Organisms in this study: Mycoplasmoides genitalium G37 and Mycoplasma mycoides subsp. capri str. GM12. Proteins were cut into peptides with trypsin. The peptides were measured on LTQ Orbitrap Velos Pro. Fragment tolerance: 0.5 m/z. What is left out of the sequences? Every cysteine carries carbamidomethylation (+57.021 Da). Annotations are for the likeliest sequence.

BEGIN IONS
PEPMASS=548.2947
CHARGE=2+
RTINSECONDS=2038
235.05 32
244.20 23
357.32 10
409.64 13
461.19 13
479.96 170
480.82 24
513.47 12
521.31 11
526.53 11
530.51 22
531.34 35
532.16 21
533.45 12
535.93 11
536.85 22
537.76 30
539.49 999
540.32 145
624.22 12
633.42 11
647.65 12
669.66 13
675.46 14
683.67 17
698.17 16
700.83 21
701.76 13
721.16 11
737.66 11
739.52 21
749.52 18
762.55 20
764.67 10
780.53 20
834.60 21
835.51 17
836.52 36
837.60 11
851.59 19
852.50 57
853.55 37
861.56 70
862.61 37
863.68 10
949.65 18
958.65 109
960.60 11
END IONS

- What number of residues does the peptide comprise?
  Residue count: 9.

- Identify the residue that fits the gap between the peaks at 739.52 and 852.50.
  Here the gap is 112.98, a match for leucine or isoleucine (L/I) with its residue mass of 113.08.

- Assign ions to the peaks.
  y2+ 244.20 | y6+ 762.55 | y7+ 861.56 | y8+ 958.65 | y8++ 479.96 | b6+ 739.52 | b7+ 852.50 | b7-H2O+ 834.60 | parent-H2O++ 539.49 | b7+ 13C 853.55 | y7+ 13C 862.61

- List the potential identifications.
  HPVEFEIPK
P(correct): 0.99
Lower-ranked matches: nothing close

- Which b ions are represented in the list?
  b6 and b7.

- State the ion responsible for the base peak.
  The signal at m/z 539.49 is annotated parent-H2O++: the whole peptide after loss of water.

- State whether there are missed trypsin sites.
  No site was missed.